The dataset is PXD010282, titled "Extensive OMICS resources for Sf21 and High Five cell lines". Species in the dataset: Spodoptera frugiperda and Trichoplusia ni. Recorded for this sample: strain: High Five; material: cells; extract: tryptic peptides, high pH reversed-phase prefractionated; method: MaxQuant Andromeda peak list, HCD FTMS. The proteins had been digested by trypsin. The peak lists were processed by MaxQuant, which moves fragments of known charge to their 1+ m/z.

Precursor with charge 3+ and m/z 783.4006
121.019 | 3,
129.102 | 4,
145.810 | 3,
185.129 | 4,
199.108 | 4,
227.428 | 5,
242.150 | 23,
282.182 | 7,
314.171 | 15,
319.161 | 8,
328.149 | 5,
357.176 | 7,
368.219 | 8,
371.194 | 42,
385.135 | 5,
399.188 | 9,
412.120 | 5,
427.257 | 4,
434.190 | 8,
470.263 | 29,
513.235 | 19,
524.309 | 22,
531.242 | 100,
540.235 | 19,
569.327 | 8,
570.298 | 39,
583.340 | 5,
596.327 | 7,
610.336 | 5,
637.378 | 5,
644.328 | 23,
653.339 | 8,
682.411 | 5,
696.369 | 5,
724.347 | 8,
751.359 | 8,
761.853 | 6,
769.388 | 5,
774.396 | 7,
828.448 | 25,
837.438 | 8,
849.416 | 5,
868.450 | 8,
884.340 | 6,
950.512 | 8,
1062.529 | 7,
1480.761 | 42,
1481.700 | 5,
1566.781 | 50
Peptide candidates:
* IQEVPTEAPPTDEIAIIPN[Deamidated]GDK - 90%
Mods: deamidation on N19
Elemental formula: C103H166N24O38
Backbone bonds with an ion: 9 of 21
Protein match: Nuclear valosin-containing protein-like (LOC113495566, A0A7E5VP84)
Protein positions: 445-466
Precursor neutral mass: 2347.180 Da
Residues the ladder does not order: I1-Q2, P5-A8, P9-I14, A15-I16, G20-K22
Peak assignments:
121.019 | 3 ?,
129.102 | 4 y1-H2O,
145.810 | 3 ?,
185.129 | 4 internal IA,
199.108 | 4 internal PT,
227.428 | 5 ?,
242.150 | 23 b2,
282.182 | 7 ?,
314.171 | 15 internal EIA,
319.161 | 8 y3,
328.149 | 5 internal PTE,
357.176 | 7 internal QEV,
368.219 | 8 ?,
371.194 | 42 b3,
385.135 | 5 internal PN[Deamidated]GD,
399.188 | 9 internal PTEA,
412.120 | 5 ?,
427.257 | 4 internal EIAI,
434.190 | 8 y4,
470.263 | 29 b4,
513.235 | 19 y5-H2O,
524.309 | 22 ?,
531.242 | 100 y5,
540.235 | 19 internal PPTDE,
569.327 | 8 ?,
570.298 | 39 ?,
583.340 | 5 ?,
596.327 | 7 ?,
610.336 | 5 ?,
637.378 | 5 ?,
644.328 | 23 y6,
653.339 | 8 ?,
682.411 | 5 ?,
696.369 | 5 ?,
724.347 | 8 ?,
751.359 | 8 ?,
761.853 | 6 ?,
769.388 | 5 ?,
774.396 | 7 ?,
828.448 | 25 y8,
837.438 | 8 ?,
849.416 | 5 ?,
868.450 | 8 b8,
884.340 | 6 ?,
950.512 | 8 ?,
1062.529 | 7 ?,
1480.761 | 42 y14,
1481.700 | 5 ?,
1566.781 | 50 ?